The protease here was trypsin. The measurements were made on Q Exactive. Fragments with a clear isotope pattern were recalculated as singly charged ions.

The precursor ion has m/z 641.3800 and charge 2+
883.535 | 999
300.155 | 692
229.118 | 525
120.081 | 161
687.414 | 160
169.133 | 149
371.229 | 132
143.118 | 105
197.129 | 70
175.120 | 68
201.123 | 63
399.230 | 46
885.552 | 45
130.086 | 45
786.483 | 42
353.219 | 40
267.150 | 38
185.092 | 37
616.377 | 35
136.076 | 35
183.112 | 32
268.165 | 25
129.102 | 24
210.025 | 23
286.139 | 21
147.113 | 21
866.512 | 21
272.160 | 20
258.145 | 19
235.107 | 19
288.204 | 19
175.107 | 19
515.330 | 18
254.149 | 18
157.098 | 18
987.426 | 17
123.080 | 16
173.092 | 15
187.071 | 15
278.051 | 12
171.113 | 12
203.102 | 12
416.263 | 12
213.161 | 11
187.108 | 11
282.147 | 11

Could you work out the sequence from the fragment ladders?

The precursor's neutral mass is 1280.745 Da, given m/z 641.3800 and charge 2+.

y series, read from the C-terminus, starting from water plus a proton (19.018):
y1 175.120: +156.102 = R
y2 288.204: +113.084 = L/I
y3 416.263: +128.059 = Q
y4 515.330: +99.067 = V
y5 616.377: +101.047 = T
y6 687.414: +71.037 = A
y7 786.483: +99.069 = V
y8 883.535: +97.052 = P
Taking the last y ion from MH+ leaves 398.22 = a gap, not read here

b series, read from the N-terminus, starting from a proton (1.007):
b2 229.118: +228.111 = a gap that could be D + L/I, or E + V, or M + P
b3 300.155: +71.037 = A

Across the two ladders, b 300.155 to the complement of y 883.535: 99.07 = V

Partial sequence: [gap 228.111]AVPVATVQLR. Mass does not tell L from I, so L stands for either.

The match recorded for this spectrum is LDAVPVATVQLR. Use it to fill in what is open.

Gap 228.111 -> LD (228.111)
Its calculated mass is 1280.745 Da, and the precursor gives 1280.745.

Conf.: 0.99
Peak labels:
143.118  internal AV-28
169.133  internal VP-28
171.113  internal AV
173.092  internal AT
175.120  y1
187.071  internal DA
197.129  internal VP
201.123  a2
229.118  b2
268.165  internal AVP
272.160  a3
282.147  b3-18
286.139  internal DAV
288.204  y2
300.155  b3
371.229  internal VATV
416.263  y3
515.330  y4
616.377  y5
687.414  y6
786.483  y7
883.535  y8